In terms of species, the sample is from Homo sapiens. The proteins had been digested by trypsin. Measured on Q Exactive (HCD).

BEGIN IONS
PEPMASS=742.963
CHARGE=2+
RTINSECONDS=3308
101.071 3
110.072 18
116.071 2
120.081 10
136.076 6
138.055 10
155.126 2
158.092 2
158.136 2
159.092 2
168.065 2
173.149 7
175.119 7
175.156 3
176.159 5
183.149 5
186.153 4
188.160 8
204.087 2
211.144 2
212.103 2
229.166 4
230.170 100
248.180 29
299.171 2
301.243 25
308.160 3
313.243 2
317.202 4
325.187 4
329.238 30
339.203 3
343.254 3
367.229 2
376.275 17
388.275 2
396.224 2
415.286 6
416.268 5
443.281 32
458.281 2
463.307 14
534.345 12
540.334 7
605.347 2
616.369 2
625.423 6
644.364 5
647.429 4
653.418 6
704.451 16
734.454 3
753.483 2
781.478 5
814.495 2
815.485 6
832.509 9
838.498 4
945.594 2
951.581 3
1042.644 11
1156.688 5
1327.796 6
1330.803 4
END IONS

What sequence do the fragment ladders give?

Since the precursor at m/z 742.963 has charge 2+, its neutral mass is 1483.911 Da.

Reading the y ions from the C-terminus, with water plus a proton (19.018) as the start:
y1 376.275: +357.257 = K(+229.16)
y2 463.307: +87.032 = S
y3 534.345: +71.038 = A
y4 647.429: +113.084 = L/I
y5 704.451: +57.022 = G
y6 832.509: +128.058 = Q
y7 945.594: +113.085 = L/I
y8 1042.644: +97.050 = P
y9 1156.688: +114.044 = N
End of the y ladder to MH+: 328.23 = V with the terminal +229.16

b series, N-terminal residue first, counted from a proton (1.007):
b1 329.238: +328.231 = V with the terminal +229.16
b2 443.281: +114.043 = N
b3 540.334: +97.053 = P
b4 653.418: +113.084 = L/I
b5 781.478: +128.060 = Q
b6 838.498: +57.020 = G
b7 951.581: +113.083 = L/I
From the final b ion to the full peptide (MH+, water subtracted): 515.33 = an unassigned stretch

The matching peptide is (+229.16)-VNPIQGLASK(+229.16); 1483.913 Da is its calculated mass. The steps do not tell L from I, so the letters chosen there are not shown by the ladders.

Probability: 99%
Fragment assignments:
101.071	immonium Q
183.149	int(PI-CO)
211.144	int(PI)
212.103	int(NP)
230.170	cleaved tag
299.171	int(IQG)
301.243	a(1)
325.187	int(NPI)
329.238	b(1)
339.203	int(PIQ)
376.275	y(1)
396.224	int(PIQG)
415.286	a(2)
443.281	b(2)
463.307	y(2)
534.345	y(3)
540.334	b(3)
625.423	a(4)
647.429	y(4)
653.418	b(4)
704.451	y(5)
734.454	prec-NH3++
753.483	a(5)
781.478	b(5)
814.495	y(6)-H2O
815.485	y(6)-NH3
832.509	y(6)
838.498	b(6)
945.594	y(7)
951.581	b(7)
1042.644	y(8)
1156.688	y(9)